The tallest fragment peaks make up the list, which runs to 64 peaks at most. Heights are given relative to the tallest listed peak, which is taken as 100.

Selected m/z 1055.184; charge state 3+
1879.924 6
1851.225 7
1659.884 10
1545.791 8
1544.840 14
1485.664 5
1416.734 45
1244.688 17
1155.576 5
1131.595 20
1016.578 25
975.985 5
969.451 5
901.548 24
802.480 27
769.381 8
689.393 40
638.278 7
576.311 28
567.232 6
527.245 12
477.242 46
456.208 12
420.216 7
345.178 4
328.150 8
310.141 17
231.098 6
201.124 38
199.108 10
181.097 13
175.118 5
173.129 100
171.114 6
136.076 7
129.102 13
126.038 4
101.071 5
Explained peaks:
  101.071 immonium Q
  136.076 immonium Y
  171.114 PT-28 internal
  173.129 a2
  175.118 y1
  181.097 PT-18 internal
  199.108 PT internal
  201.124 b2
  231.098 TE internal
  310.141 EPT-18 internal
  328.150 EPT internal
  420.216 y4
  456.208 PTEQ internal
  477.242 y5
  527.245 PTEQA internal
  576.311 y6
  689.393 y7
  802.480 y8
  901.548 y9
  975.985 y19^2+
  1016.578 y10
  1131.595 y11
  1244.688 y12
  1416.734 y14
  1544.840 y15
  1879.924 y18
Leading candidate: TVEPTEQALEDAGYDKGDIDDVILVGGSTR
Chance of being right: 0.99
PTMs: none
Calculated monoisotopic mass: 3162.5204 Da
Matched intensity: 87%
Cleavages seen: 15 of 29
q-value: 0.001
From protein: Chaperone protein DnaK (dnaK, Q2A7J1)
Residues: 290-319
Species: Haloferax volcanii
Measured neutral mass: 3162.530 Da

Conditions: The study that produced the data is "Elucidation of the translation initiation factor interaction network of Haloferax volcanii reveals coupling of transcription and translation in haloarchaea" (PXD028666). The origin of the sample is Haloferax volcanii. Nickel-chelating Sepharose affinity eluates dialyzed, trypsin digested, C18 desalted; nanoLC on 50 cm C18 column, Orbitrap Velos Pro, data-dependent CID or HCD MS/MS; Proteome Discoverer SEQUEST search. The sample: material: cytoplasmic extract, nickel affinity eluate; extract: His6-tag co-affinity isolation, tryptic digest. Proteins were cut into peptides with trypsin. MS/MS on LTQ Orbitrap Velos, fragmentation by HCD.